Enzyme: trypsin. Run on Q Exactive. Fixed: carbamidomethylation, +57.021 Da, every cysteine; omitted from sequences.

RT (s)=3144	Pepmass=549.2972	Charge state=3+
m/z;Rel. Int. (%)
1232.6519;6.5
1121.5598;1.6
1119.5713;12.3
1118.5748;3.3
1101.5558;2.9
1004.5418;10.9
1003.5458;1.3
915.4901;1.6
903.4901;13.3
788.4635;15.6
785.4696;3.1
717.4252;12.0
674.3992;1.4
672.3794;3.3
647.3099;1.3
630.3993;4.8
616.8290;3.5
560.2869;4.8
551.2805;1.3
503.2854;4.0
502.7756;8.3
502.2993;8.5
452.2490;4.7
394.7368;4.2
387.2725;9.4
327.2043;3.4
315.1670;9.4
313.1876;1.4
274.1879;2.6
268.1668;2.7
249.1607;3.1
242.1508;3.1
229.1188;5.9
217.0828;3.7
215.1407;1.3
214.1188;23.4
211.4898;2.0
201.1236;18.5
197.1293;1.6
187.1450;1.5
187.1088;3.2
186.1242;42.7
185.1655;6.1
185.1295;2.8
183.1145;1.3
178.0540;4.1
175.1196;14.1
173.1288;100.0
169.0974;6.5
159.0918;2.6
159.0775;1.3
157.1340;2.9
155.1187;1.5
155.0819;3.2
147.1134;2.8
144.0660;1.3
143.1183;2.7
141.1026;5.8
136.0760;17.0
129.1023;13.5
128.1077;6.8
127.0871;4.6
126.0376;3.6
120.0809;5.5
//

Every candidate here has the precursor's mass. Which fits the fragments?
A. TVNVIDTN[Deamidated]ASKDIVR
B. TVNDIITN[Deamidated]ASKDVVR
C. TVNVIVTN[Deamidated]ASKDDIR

A = TVNVIDTN[Deamidated]ASKDIVR. The counts of b and y ions that match are 18 for A, 4 for B and 7 for C.

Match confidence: firm
What each peak is: internal AS at 159.08, a2 at 173.13, y1 at 175.12, b2-H2O at 183.11, internal VN-CO at 186.12, b2 at 201.12, internal VN at 214.12, internal DT at 217.08, internal ID at 229.12, y2 at 274.19, internal VNV at 313.19, b3 at 315.17, internal NVI at 327.20, y3 at 387.27, y7²⁺ at 394.74, y8²⁺ at 452.25, y4 at 502.30, y9²⁺ at 502.78, y10-H2O²⁺ at 551.28, y10²⁺ at 560.29, y11²⁺ at 616.83, y5 at 630.40, y6 at 717.43, y7 at 788.46, y8 at 903.49, y9 at 1004.54, y10-H2O at 1101.56, y10 at 1119.57, y11 at 1232.65